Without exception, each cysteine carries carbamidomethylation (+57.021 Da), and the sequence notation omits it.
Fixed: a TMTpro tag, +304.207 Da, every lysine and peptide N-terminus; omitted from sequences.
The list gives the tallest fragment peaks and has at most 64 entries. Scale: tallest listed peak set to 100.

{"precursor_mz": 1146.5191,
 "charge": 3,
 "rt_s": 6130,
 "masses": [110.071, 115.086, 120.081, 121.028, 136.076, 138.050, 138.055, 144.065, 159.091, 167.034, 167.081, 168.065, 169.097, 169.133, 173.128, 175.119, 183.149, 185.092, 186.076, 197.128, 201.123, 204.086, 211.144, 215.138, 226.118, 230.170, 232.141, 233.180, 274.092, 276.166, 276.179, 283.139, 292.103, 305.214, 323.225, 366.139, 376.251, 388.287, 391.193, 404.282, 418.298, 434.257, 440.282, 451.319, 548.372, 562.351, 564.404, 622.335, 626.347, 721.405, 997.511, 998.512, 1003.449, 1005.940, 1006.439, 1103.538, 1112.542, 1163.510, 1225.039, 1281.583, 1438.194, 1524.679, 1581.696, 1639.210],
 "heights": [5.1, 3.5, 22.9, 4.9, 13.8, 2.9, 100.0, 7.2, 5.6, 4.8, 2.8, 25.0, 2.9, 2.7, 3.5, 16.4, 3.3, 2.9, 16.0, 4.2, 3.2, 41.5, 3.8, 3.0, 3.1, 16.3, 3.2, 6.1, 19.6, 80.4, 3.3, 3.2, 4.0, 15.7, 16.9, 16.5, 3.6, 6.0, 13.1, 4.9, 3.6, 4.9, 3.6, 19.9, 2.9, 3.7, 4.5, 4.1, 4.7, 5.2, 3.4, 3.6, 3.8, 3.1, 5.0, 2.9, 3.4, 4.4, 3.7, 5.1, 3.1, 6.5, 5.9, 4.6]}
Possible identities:
  ESTVFEDLSDEAERDEYELLCPDN[+0.9840]TR (highly likely)
Chemical formula: C138[13C]7H222N34[15N]2O58S; Share of listed intensity explained: 34%; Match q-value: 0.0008; Protein: Lactotransferrin (LTF, P02788); Location: 230-255; Observed mass: 3436.535 Da; Stretches of unproven order: S2-T3, F5-E6, L8-D10, E11-E16, Y17-E18, L19-D23
Assigned peaks: Imm-F (120.081), Imm-Y (136.076), y1 (175.119), y2 (276.166), tag ion (305.214), y3 (391.193), b1 (434.257), b3 (622.335), b4 (721.405), b6 (997.511), b6 13C (998.512), y16^2 (1005.940), y16^2 13C (1006.439), b7 (1112.542), y19^2 (1163.510), b18^2 (1225.039), y10 (1281.583), b24^2 (1581.696)

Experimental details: Sample species: Homo sapiens. Digestion enzyme: trypsin. The peptide ions were fragmented by HCD; the mass spectrometer was Orbitrap Exploris 480.